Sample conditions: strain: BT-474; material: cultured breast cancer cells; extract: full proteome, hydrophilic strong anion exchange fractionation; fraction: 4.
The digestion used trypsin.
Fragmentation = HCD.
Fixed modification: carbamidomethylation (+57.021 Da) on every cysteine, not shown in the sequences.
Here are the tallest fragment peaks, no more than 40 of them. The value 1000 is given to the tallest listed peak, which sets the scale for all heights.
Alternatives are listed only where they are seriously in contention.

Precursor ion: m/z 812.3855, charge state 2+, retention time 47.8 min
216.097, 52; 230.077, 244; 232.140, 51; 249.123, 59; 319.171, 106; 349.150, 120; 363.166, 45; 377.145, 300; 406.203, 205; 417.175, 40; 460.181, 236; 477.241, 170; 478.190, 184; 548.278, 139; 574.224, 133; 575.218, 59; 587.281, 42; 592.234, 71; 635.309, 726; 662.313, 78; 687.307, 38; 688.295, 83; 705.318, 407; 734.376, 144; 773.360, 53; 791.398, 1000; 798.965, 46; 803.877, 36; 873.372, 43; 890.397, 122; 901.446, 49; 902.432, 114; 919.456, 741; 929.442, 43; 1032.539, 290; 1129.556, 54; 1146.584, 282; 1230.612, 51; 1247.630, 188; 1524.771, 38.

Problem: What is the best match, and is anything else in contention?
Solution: (+43.01)-GEFTNLQGVSAASSGR
Match probability: 0.99

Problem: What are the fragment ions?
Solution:
ion	m/z
internal TN	216.097
b_2	230.077
y_2	232.140
internal FT	249.123
y_3	319.171
a_3	349.150
internal FTN	363.166
b_3	377.145
y_4	406.203
b_4-H2O	460.181
y_5	477.241
b_4	478.190
y_6	548.278
b_5-H2O	574.224
b_5	592.234
y_7	635.309
b_6-H2O	687.307
b_6-NH3	688.295
b_6	705.318
y_8	734.376
y_9	791.398
precursor-NH3^2	803.877
b_8-NH3	873.372
b_8	890.397
y_10-H2O	901.446
y_10-NH3	902.432
y_10	919.456
y_11	1032.539
y_12-NH3	1129.556
y_12	1146.584
y_13-NH3	1230.612
y_13	1247.630